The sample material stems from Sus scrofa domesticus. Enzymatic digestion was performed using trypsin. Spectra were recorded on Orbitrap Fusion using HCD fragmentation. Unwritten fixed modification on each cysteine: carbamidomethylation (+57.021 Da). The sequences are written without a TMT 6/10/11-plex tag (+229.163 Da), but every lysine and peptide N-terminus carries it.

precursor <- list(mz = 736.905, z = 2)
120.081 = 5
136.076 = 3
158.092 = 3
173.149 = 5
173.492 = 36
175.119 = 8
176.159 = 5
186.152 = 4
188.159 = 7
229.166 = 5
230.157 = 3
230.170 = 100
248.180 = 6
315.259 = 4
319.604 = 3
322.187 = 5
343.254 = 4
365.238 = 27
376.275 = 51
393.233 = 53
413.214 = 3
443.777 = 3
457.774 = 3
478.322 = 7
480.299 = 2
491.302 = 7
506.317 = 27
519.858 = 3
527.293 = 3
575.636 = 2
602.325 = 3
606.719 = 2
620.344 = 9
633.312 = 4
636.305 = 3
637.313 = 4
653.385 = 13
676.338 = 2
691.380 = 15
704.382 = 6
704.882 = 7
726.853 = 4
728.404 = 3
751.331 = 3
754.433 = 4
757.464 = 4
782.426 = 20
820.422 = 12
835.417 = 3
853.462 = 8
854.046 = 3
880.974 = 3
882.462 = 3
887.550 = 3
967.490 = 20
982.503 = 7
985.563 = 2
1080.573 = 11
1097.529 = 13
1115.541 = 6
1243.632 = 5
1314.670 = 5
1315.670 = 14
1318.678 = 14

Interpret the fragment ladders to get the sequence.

The precursor ion (m/z 736.905, charge 2+) has a neutral mass of 1471.795 Da.

y ladder, starting at 19.018 for water plus a proton, read from the C-terminus:
y1 376.275: +357.257 = K(+229.16)
y2 491.302: +115.027 = D
y3 620.344: +129.042 = E
y4 691.380: +71.036 = A
y5 820.422: +129.042 = E
y6 967.490: +147.068 = F
y7 1080.573: +113.083 = L/I
Spacing between the final y ion and MH+: 392.23 = Y with the terminal +229.16

b series from the N-terminal end, starting value H+ (1.007):
b1 393.233: +392.226 = Y with the terminal +229.16
b2 506.317: +113.084 = L/I
b3 653.385: +147.068 = F
b4 782.426: +129.041 = E
b5 853.462: +71.036 = A
b6 982.503: +129.041 = E
b7 1097.529: +115.026 = D
Subtracting water and the last b ion from MH+: 357.26 = K(+229.16)

The matched peptide reads YIFEAEDK and has a calculated mass of 1471.796 Da. The mass differences alone cannot distinguish L from I.

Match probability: 0.99
What each peak is: 120.081 immonium F, 136.076 immonium Y, 230.170 whole tag, 365.238 a1, 376.275 y1, 393.233 b1, 478.322 a2, 491.302 y2, 506.317 b2, 620.344 y3, 653.385 b3, 691.380 y4, 754.433 a4, 782.426 b4, 820.422 y5, 853.462 b5, 967.490 y6, 982.503 b6, 1080.573 y7, 1097.529 b7